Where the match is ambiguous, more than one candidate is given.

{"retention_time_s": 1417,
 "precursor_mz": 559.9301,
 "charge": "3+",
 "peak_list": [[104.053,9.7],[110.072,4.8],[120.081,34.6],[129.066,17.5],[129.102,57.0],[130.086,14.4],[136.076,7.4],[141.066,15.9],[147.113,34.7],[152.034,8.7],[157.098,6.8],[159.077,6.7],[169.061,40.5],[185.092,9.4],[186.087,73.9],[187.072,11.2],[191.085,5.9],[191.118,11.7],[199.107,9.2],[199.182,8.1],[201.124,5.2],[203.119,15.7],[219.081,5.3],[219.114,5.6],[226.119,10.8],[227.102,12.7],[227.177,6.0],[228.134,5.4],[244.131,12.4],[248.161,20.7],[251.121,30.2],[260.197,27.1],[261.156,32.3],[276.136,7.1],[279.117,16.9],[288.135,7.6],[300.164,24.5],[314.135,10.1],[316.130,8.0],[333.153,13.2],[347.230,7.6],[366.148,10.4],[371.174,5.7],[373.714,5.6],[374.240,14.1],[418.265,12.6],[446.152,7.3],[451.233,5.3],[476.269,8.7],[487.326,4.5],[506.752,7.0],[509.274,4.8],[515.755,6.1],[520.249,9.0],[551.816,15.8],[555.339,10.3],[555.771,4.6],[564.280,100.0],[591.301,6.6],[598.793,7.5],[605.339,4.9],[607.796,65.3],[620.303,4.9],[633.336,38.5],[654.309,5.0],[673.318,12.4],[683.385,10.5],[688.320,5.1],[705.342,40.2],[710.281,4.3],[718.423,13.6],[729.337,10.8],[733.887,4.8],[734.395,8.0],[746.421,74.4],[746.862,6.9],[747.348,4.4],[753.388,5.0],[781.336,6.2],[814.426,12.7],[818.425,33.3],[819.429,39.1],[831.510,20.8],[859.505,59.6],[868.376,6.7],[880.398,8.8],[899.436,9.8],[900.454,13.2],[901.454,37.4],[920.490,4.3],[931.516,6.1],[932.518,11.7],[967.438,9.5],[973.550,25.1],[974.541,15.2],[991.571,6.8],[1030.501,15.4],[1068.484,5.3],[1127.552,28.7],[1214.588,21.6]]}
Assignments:
m/z 147.113: y1
m/z 248.161: y2
m/z 347.230: y3
m/z 418.265: y4
m/z 683.385: y6
m/z 814.426: y7
m/z 901.454: y8
m/z 451.233: y8++
m/z 1030.501: y9
m/z 515.755: y9++
m/z 1127.552: y10
m/z 564.280: y10++
m/z 1214.588: y11
m/z 607.796: y11++
m/z 673.318: y12++
m/z 186.087: b2
m/z 333.153: b3
m/z 129.102: y1-H2O
m/z 130.086: y1-NH3
m/z 201.124: y4-NH3++
m/z 506.752: y9-H2O++
m/z 555.771: y10-NH3++
m/z 598.793: y11-H2O++
m/z 169.061: b2-NH3
m/z 316.130: b3-NH3
m/z 314.135: int. SPE
m/z 366.148: int. FMS
m/z 104.053: Imm-M
m/z 110.072: Imm-H
m/z 120.081: Imm-F
Matches:
#1 GQFMSPESMQHAVTK - 0.99
PTMs: none | Formula: C71H112N20O23S2 | Monoisotopic mass: 1676.7651 Da | Backbone bonds with an ion: 12 of 14 | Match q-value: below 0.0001 | Protein: 3-deoxy-8-phosphooctulonate synthase (Celly_2269, F0RG98)

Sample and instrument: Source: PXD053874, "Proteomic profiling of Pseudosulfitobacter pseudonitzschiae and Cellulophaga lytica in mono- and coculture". Species listed for the study: Cellulophaga lytica and Pseudosulfitobacter pseudonitzschiae. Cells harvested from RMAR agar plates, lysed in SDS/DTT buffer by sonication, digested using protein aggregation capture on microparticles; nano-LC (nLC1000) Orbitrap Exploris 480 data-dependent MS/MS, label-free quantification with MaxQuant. Sample conditions: material: cells from agar colonies; medium: RMAR agar (1.2% agar). Enzyme: trypsin. Acquired on Orbitrap Exploris 480 with HCD.